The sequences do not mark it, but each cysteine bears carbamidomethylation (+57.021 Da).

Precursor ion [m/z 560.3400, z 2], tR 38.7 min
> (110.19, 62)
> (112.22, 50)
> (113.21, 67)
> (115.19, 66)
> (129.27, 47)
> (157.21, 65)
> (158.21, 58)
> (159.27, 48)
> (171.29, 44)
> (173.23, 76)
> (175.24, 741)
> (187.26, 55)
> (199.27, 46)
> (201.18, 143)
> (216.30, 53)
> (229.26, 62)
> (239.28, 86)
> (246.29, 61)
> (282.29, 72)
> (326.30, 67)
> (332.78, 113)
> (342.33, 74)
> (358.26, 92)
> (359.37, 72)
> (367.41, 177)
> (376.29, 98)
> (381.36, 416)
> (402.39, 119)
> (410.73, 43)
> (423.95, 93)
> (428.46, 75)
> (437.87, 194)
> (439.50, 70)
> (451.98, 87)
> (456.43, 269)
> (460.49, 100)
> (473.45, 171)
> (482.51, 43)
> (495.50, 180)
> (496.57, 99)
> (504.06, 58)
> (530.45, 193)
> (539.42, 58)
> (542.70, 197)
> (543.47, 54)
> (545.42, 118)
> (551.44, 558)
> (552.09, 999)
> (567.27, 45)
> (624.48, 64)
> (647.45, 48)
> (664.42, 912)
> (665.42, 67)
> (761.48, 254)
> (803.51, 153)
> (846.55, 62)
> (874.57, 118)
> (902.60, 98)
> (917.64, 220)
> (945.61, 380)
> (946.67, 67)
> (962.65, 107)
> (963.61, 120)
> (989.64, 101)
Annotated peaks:
110.19 → immonium H
157.21 → y1-H2O+
173.23 → a2+
175.24 → y1+
201.18 → b2+
229.26 → y2-NH3+
246.29 → y2+
282.29 → b3-H2O+
332.78 → y6++
342.33 → y3-NH3+
381.36 → b7++
428.46 → a4+
437.87 → b8++
456.43 → b4+
460.49 → y8++
473.45 → b9++
551.44 → parent-H2O++
624.48 → b6+
647.45 → y6-NH3+
664.42 → y6+
665.42 → y6+ isotope
761.48 → b7+
803.51 → y7-NH3+
846.55 → a8+
874.57 → b8+
902.60 → y8-NH3+
917.64 → a9+
945.61 → b9+
946.67 → b9+ isotope
989.64 → y9-NH3+
Peptide call: LSVRPAHLAR (prob. 99%)
PTMs: none; Chemical formula: C49H86N18O12; Calculated monoisotopic mass: 1118.6673 Da; Error: -1.6 ppm; Matched intensity: 60%; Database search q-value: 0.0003; Precursor neutral mass: 1118.665 Da; Order taken from the database: L1-S2, V3-R4, P5-A6

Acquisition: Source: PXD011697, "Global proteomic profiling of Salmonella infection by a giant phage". Conditions of this sample: organism: Salmonella enterica serovar Typhimurium; material: cells; medium: M9CA medium with glucose. The digestion used trypsin. Acquired on Orbitrap Fusion Lumos. MS2 resolution: low (0.5 m/z tolerance).